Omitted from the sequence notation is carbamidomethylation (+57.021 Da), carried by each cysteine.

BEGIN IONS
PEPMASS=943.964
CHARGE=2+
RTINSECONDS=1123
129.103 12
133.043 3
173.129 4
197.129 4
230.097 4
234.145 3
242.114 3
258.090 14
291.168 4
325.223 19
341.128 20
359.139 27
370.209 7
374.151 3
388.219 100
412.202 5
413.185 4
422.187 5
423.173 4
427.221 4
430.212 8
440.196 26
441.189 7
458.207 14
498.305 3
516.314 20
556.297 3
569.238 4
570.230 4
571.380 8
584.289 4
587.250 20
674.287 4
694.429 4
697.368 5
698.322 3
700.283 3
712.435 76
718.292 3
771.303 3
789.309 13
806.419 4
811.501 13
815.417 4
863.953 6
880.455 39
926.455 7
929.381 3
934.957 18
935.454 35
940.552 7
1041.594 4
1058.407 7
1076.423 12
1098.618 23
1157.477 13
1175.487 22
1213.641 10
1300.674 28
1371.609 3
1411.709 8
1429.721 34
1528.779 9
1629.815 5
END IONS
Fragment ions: 388.219: y4, 712.435: y7, 935.454: p-NH3(2+), 1429.721: y14, 1300.674: y13, 359.139: b3, 440.196: b4-H2O, 1098.618: y11, 1175.487: b11, 516.314: y5, 341.128: b3-H2O, 587.250: b5, 325.223: PVK internal, 934.957: p-H2O(2+), 258.090: b2, 458.207: b4, 789.309: b7, 811.501: y8, 1157.477: b11-H2O, 129.103: y1-H2O, 1076.423: b10, 1213.641: y12, 1528.779: y15, 430.212: a4, 1411.709: y14-H2O, 940.552: y9, 370.209: y4-H2O, 1058.407: b10-H2O, 863.953: y17(2+), 569.238: b5-H2O, 815.417: y16(2+), 427.221: PTVE internal, 230.097: a2, 674.287: b6, 1041.594: y10, 694.429: y7-H2O, 197.129: VP internal, 806.419: y16-H2O(2+), 291.168: y3, 234.145: y2, 498.305: y5-H2O, 242.114: PGS internal, 133.043: a1, 1371.609: b13, 771.303: b7-H2O
Candidate: CPTVESN[Deamidated]GTEVPVKPGSK
Conf.: high, 99%
Molecular formula: C79H131N21O30S
Observed mass: 1885.913 Da
Order taken from the database: P12-V13, S17-K18

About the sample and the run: Digest: trypsin. Ions fragmented via HCD.